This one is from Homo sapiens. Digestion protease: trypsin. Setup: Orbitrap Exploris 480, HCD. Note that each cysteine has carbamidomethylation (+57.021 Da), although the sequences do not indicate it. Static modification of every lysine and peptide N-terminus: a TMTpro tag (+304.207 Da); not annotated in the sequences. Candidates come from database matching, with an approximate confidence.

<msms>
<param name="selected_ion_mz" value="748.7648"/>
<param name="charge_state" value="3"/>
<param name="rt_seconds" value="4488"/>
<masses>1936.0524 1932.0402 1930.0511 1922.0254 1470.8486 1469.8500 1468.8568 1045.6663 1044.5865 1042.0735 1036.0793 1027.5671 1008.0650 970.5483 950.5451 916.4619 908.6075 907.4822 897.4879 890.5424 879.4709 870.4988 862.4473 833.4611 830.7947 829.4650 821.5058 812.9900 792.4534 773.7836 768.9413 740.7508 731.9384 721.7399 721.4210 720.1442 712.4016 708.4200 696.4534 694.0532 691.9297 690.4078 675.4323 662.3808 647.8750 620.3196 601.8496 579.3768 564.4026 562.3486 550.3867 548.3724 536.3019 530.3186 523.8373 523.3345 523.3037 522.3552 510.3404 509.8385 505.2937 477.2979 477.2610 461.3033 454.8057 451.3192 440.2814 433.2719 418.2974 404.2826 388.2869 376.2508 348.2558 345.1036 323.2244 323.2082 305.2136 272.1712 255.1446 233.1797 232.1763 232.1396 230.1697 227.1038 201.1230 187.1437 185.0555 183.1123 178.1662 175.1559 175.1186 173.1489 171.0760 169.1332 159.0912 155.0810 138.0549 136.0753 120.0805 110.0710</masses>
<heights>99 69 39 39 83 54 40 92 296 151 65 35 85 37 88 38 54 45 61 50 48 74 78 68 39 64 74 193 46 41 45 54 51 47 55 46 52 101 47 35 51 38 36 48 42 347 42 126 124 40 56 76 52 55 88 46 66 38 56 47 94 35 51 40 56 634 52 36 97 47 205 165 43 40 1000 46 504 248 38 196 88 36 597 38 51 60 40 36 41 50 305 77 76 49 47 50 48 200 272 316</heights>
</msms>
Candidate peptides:
#1 AEN(+0.98)ELKELEQK: 99%
PTMs: deamidation on N3; Explained intensity: 29%; Cleavages seen: 9 of 10; Protein: Myosin-11 (MYH11, P35749); Precursor neutral mass: 2243.273 Da; Residues the ladder does not order: E4-L5
Peak identities: tag ion 305.2136; a1 348.2558; b1 376.2508; y1 451.3192; a2 477.2979; b2 505.2937; y2-NH3 562.3486; y2 579.3768; b3 620.3196; b6++ 647.8750; ELK internal 675.4323; y3-H2O 690.4078; y6++ 691.9297; y3 708.4200; b7++ 712.4016; b8++ 768.9413; y8++ 812.9900; y4 821.5058; b9++ 833.4611; b5 862.4473; y9++ 870.4988; b10++ 897.4879; y5 950.5451